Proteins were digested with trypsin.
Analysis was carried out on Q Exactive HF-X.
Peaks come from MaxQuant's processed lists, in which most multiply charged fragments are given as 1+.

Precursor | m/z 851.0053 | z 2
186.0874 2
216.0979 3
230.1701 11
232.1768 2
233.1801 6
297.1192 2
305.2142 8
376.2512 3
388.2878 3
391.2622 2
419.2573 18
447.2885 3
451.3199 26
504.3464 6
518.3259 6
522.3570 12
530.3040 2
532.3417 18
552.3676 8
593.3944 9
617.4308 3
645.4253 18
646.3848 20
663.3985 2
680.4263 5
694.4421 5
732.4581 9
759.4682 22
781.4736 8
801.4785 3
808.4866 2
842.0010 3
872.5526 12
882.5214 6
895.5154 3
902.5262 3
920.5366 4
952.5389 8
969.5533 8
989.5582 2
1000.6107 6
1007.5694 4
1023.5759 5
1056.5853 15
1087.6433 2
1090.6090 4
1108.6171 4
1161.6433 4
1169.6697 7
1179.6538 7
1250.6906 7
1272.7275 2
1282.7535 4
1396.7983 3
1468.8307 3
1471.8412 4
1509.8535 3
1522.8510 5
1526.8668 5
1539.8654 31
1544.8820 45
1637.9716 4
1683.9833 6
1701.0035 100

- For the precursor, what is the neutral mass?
  1699.996 Da, the result of (m/z minus 1.00728) times 2.

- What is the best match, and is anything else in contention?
  [TMTpro]-NLLSSTSTAAK[TMTpro] (near certain, 99%)

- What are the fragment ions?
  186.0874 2 none
216.0979 3 none
230.1701 11 none
232.1768 2 none
233.1801 6 none
297.1192 2 none
305.2142 8 cleaved tag
376.2512 3 none
388.2878 3 none
391.2622 2 a1
419.2573 18 b1
447.2885 3 none
451.3199 26 y1
504.3464 6 a2
518.3259 6 none
522.3570 12 y2
530.3040 2 none
532.3417 18 b2
552.3676 8 none
593.3944 9 y3
617.4308 3 a3
645.4253 18 b3
646.3848 20 none
663.3985 2 none
680.4263 5 none
694.4421 5 y4
732.4581 9 b4
759.4682 22 none
781.4736 8 y5
801.4785 3 b5-H2O
808.4866 2 none
842.0010 3 p-H2O²⁺
872.5526 12 none
882.5214 6 y6
895.5154 3 none
902.5262 3 b6-H2O
920.5366 4 b6
952.5389 8 none
969.5533 8 y7
989.5582 2 b7-H2O
1000.6107 6 none
1007.5694 4 b7
1023.5759 5 none
1056.5853 15 y8
1087.6433 2 none
1090.6090 4 b8-H2O
1108.6171 4 b8
1161.6433 4 b9-H2O
1169.6697 7 y9
1179.6538 7 b9
1250.6906 7 b10
1272.7275 2 none
1282.7535 4 y10
1396.7983 3 none
1468.8307 3 none
1471.8412 4 none
1509.8535 3 none
1522.8510 5 none
1526.8668 5 none
1539.8654 31 none
1544.8820 45 none
1637.9716 4 none
1683.9833 6 none
1701.0035 100 p

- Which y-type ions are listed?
  y1, y2, y3, y4, y5, y6, y7, y8, y9 and y10.

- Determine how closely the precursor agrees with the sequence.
  The expected m/z is 851.0055, making the error -0.3 ppm.